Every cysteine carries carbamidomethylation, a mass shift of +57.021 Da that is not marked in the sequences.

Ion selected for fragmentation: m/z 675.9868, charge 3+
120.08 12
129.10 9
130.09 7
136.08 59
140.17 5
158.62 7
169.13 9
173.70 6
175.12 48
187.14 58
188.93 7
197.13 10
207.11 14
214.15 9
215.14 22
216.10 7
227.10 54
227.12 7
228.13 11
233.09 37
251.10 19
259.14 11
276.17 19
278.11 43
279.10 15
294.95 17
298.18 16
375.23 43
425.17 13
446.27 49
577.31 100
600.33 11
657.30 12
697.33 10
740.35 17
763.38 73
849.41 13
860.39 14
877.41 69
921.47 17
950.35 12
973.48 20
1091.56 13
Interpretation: YDPESETLTLNGEMAVTR
Estimated confidence: confident, 99%
Also possible: -
Modifications: none
Molecular formula: C85H136N22O33S
Calculated monoisotopic mass: 2024.9361 Da
Protein match: Thyroid hormone receptor beta (THRB, P10828)
Order taken from the database: Y1-D2, P3-L8, T9-L10, G12-E13
Peak identities: {"175.12": "y1", "276.17": "y2", "375.23": "y3", "446.27": "y4", "577.31": "y5", "763.38": "y7", "877.41": "y8", "1091.56": "y10", "279.10": "b2", "259.14": "y2-17", "860.39": "y8-17", "973.48": "y9-17", "251.10": "a2", "187.14": "int TL-28", "197.13": "int TL-18", "215.14": "int TL", "227.10": "int PE", "228.13": "int LN", "136.08": "Imm-Y"}

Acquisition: Taxonomy: Homo sapiens. The proteins had been digested by trypsin. Note that fragmentation was by HCD.